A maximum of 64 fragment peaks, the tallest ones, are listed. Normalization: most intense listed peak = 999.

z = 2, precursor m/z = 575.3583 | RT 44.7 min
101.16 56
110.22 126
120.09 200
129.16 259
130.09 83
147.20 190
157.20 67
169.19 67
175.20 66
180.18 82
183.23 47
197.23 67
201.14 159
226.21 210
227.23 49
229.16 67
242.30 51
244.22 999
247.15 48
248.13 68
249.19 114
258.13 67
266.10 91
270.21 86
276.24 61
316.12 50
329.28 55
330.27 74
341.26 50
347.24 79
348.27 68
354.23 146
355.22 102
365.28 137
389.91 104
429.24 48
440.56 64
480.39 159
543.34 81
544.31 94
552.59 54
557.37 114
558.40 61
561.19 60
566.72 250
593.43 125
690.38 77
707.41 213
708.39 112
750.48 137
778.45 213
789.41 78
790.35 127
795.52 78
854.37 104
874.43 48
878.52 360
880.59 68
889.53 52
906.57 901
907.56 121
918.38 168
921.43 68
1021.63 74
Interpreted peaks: 147.20 y1 +K, 244.22 y2 +P, 557.37 y5 +NAQ, 880.59 y8 +PIL, 270.21 b2 +RI, 480.39 b4 +PI, 593.43 b5 +L, 707.41 b6 +N, 778.45 b7 +A, 389.91 b7^2+, 906.57 b8 +Q, 226.21 y2-H2O, 690.38 b6-NH3, 889.53 b8-NH3, 242.30 a2, 129.16 a1 or y1-H2O, 354.23 y3-H2O or b6^2+, 566.72 precursor-H2O^2+, 708.39 b6 isotope, 907.56 b8 isotope
Proposed sequence: RIPILNAQPK
Estimated probability: 99%
Modified residues: none | Elemental formula: C52H92N16O13 | Monoisotopic mass: 1148.7030 Da | Error: -0.8 ppm | Cleavages seen: 7 of 9 | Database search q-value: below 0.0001 | Taxon: Salmonella phage | Stretches of unproven order: R1-I2, P3-I4

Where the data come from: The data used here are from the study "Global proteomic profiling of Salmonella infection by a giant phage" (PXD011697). The sample originates from Salmonella phage SPN3US. Sample details: material: cells; medium: M9CA medium with glucose. The peptides come from proteins digested with trypsin. Run on Orbitrap Fusion Lumos. Low-resolution MS/MS; allow 0.5 m/z on fragment masses.